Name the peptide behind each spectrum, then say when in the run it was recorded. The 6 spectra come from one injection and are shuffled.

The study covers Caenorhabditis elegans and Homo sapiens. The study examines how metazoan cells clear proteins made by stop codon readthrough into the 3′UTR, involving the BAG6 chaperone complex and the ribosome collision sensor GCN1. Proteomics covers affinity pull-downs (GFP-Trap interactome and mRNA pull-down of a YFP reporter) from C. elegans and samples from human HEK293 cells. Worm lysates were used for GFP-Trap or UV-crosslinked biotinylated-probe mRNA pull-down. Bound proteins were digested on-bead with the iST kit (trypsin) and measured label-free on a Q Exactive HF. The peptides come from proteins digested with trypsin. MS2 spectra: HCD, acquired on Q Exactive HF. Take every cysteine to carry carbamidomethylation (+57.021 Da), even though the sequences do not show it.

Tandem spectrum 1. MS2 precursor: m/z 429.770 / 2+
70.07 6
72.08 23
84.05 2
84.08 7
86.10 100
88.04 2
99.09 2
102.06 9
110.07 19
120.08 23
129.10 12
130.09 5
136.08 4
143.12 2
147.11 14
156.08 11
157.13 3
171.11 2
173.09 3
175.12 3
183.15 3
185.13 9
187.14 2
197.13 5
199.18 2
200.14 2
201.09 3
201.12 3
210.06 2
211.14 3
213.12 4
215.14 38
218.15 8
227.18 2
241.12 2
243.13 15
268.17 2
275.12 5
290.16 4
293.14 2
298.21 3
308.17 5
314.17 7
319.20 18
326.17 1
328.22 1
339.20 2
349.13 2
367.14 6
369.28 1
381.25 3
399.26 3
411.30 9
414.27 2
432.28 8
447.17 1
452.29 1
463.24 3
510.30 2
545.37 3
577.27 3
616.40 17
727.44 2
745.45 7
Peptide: LEALLTAK 99%
Fragment matches:
147.11	y1
218.15	y2
319.20	y3
432.28	y4
545.37	y5
616.40	y6
745.45	y7
243.13	b2
314.17	b3
129.10	y1-H2O
130.09	y1-NH3
200.14	y2-H2O
201.12	y2-NH3
414.27	y4-H2O
727.44	y7-H2O
215.14	a2
157.13	int AL-CO
173.09	int TA
185.13	int AL
199.18	int LL-CO
201.09	int EA
227.18	int LL
298.21	int ALL
328.22	int LLT
399.26	int ALLT
84.05	immonium E-H2O
84.08	immonium K-NH3
86.10	immonium L/I
102.06	immonium E
Retention time: 71.8 min

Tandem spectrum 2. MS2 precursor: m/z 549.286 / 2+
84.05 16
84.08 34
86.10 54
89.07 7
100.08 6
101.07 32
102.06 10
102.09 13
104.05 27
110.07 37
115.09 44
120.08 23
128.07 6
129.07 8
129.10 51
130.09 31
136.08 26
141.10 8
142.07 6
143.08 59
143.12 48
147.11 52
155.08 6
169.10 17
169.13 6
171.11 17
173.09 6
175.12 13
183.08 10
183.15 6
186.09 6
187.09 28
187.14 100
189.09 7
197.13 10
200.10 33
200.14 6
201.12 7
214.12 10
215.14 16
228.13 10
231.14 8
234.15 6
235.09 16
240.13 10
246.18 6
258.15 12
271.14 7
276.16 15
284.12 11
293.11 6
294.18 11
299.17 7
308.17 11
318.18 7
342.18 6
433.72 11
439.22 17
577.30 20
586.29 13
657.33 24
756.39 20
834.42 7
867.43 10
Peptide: AAAQVAFYEK 99%
Fragment matches:
147.11	y1
276.16	y2
439.22	y3
586.29	y4
657.33	y5
756.39	y6
143.08	b2
214.12	b3
342.18	b4
129.10	y1-H2O
130.09	y1-NH3
258.15	y2-H2O
867.43	y7-NH3
433.72	y7-H2O++
115.09	a2
271.14	int AAQ
299.17	int AQV
318.18	int VAF
84.05	immonium E-H2O
84.08	immonium K-NH3
101.07	immonium Q
102.06	immonium E
120.08	immonium F
136.08	immonium Y
Retention time: 61.9 min

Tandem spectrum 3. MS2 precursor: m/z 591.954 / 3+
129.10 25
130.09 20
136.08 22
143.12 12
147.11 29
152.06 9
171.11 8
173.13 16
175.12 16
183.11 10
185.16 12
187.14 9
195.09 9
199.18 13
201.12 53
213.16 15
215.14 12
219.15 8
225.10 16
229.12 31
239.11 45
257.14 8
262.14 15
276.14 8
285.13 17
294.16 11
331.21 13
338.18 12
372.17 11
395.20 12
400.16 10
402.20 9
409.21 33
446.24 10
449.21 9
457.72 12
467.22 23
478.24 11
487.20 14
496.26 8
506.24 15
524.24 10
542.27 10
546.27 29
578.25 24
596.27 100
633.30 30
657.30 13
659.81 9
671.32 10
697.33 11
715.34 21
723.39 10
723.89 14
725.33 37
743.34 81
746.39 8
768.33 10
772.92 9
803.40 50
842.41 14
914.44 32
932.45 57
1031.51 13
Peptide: HTVEEFVEGLSHFDK 99%
Fragment matches:
147.11	y1
262.14	y2
409.21	y3
546.27	y4
633.30	y5
746.39	y6
803.40	y7
402.20	y7++
932.45	y8
1031.51	y9
239.11	b2
338.18	b3
467.22	b4
596.27	b5
743.34	b6
372.17	b6++
842.41	b7
129.10	y1-H2O
130.09	y1-NH3
914.44	y8-H2O
457.72	y8-H2O++
449.21	b4-H2O
578.25	b5-H2O
725.33	b6-H2O
715.34	a6
143.12	int GL-CO
171.11	int GL
173.13	int TV-CO
183.11	int TV-H2O
201.12	int TV
225.10	int SH
229.12	int VE
257.14	int HF-CO
285.13	int HF
395.20	int GLSH
400.16	int HFD
487.20	int SHFD
Retention time: 132.8 min

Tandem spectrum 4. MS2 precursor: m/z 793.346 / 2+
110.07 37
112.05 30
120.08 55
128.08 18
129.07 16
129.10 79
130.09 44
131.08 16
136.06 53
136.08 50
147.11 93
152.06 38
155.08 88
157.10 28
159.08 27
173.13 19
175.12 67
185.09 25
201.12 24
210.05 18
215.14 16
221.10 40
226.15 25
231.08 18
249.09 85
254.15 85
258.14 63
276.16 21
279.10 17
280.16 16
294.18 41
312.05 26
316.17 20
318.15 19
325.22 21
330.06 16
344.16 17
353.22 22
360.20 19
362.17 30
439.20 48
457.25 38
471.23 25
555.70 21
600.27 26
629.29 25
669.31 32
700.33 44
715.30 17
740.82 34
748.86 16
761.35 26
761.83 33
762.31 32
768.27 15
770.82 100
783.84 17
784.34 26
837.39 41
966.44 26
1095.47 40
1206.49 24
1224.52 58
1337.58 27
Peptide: M[Oxidation]TIEEEHAGDYFK 99%
Fragment matches:
147.11	y1
294.18	y2
457.25	y3
629.29	y5
700.33	y6
837.39	y7
966.44	y8
1095.47	y9
1224.52	y10
1337.58	y11
669.31	y11++
249.09	b2
362.17	b3
129.10	y1-H2O
130.09	y1-NH3
1206.49	y10-H2O
185.09	b2-CH4SO
231.08	b2-H2O
344.16	b3-H2O
221.10	a2
784.34	prec-H2O++
110.07	immonium H
120.08	immonium F
136.08	immonium Y
Retention time: 64.2 min

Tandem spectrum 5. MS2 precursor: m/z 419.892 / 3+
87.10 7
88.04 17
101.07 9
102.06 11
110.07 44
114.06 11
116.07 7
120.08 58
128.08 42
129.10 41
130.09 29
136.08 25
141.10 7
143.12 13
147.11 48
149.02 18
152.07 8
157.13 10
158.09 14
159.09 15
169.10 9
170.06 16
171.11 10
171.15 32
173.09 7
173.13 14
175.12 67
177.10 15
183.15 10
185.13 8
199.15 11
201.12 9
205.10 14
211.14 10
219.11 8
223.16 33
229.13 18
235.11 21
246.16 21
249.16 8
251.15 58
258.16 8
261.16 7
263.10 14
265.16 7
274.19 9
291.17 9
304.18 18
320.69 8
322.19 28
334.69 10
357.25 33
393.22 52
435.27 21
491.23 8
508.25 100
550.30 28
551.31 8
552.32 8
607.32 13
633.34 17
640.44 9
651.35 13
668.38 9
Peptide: HLALDTVDFAR 99%
Fragment matches:
175.12	y1
246.16	y2
393.22	y3
508.25	y4
607.32	y5
251.15	b2
322.19	b3
435.27	b4
550.30	b5
651.35	b6
158.09	y1-NH3
229.13	y2-NH3
491.23	y4-NH3
304.18	b3-H2O
633.34	b6-H2O
223.16	a2
157.13	int LA-CO
173.13	int TV-CO
185.13	int LA
201.12	int TV
219.11	int FA
235.11	int DF-CO
263.10	int DF
88.04	immonium D
110.07	immonium H
120.08	immonium F
Retention time: 96.7 min

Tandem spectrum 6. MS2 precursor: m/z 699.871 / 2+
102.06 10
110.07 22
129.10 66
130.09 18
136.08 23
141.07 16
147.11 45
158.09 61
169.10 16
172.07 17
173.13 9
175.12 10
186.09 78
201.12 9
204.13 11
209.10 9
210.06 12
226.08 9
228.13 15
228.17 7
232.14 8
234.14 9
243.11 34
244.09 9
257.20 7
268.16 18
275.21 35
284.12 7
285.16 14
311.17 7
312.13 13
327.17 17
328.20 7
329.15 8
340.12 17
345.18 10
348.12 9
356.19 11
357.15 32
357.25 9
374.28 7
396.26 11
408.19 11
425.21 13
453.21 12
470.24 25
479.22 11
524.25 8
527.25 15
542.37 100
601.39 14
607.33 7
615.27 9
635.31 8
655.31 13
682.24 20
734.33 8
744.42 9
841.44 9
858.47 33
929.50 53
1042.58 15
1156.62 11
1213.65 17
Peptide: NAGNLANSDPAVKK 99%
Fragment matches:
147.11	y1
275.21	y2
374.28	y3
542.37	y5
744.42	y7
858.47	y8
929.50	y9
1042.58	y10
1156.62	y11
1213.65	y12
607.33	y12++
186.09	b2
243.11	b3
357.15	b4
470.24	b5
655.31	b7
129.10	y1-H2O
130.09	y1-NH3
257.20	y2-H2O
357.25	y3-NH3
841.44	y8-NH3
226.08	b3-NH3
340.12	b4-NH3
453.21	b5-NH3
524.25	b6-NH3
158.09	a2
329.15	a4
169.10	int PA
172.07	int GN
228.13	int NL
228.17	int VK
268.16	int PAV
284.12	int DPA
285.16	int GNL
356.19	int AGNL
396.26	int PAVK
Retention time: 27.5 min